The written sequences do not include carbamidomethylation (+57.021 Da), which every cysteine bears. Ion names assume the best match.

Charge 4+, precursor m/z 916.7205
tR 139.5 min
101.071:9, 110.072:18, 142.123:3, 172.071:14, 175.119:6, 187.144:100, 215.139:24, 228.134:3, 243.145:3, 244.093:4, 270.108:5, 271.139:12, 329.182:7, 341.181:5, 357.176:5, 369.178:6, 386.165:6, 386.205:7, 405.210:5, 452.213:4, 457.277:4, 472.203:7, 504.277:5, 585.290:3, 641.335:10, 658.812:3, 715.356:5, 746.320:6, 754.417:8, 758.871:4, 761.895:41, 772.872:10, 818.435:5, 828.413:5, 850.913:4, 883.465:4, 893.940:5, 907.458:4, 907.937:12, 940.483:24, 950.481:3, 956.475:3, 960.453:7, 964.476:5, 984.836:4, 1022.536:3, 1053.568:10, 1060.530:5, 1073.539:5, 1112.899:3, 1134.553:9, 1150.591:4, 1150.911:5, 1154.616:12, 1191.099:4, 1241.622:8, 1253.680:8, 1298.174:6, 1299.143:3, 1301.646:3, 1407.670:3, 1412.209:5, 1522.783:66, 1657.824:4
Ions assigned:
y1 +R 175.119
y3 +TE 405.210
y4 +V 504.277
y5 +H 641.335
y6 +L 754.417
y7 +E 883.465
y8 +G 940.483
y9 +I 1053.568
y10 +T 1154.616
y11 +V 1253.680
y14 +PGD 1522.783
y14^2 761.895
y15^2 +I 818.435
y20^2 1134.553
y21^2 +L 1191.099
y22^2 +T 1241.622
y23^2 +I 1298.174
y25^2 +DI 1412.209
y28^3 +DLQ 1060.530
y31^3 +NGV 1150.591
b2 +TI 215.139
b3 +N 329.182
b4 +G 386.205
b9 956.475
b4-NH3 369.178
a2 187.144
NG internal 172.071
IN internal 228.134
QD internal 244.093
PGD internal 270.108
NGV internal 271.139
DLQ internal 357.176
NGVD internal 386.165
DLQD internal 472.203
immonium Q 101.071
immonium H 110.072
Possible peptides:
* TINGVDLQDIITLHDDQHIPGDVTIGELHVTER 99%
PTMs: none
Formula: C158H255N45O55
Theoretical neutral mass: 3662.8540 Da
Error: -0.3 ppm
Intensity explained: 78%
Bond coverage: 22 of 32
From protein: AAEL008829-PA (AaeL_AAEL008829, A0A1S4FKP5)
Protein positions: 894-926
Species: Aedes aegypti
Order taken from the database: T1-I2, D6-Q8, H14-H18, P20-D22, T31-E32

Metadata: Species sampled: Aedes aegypti aegypti. Sample details: material: eggshell from mature ovarian follicles; extract: 6 M guanidine hydrochloride extraction, gel band; time: 4 days after blood meal. Digest: trypsin. Instrument = Q Exactive Plus.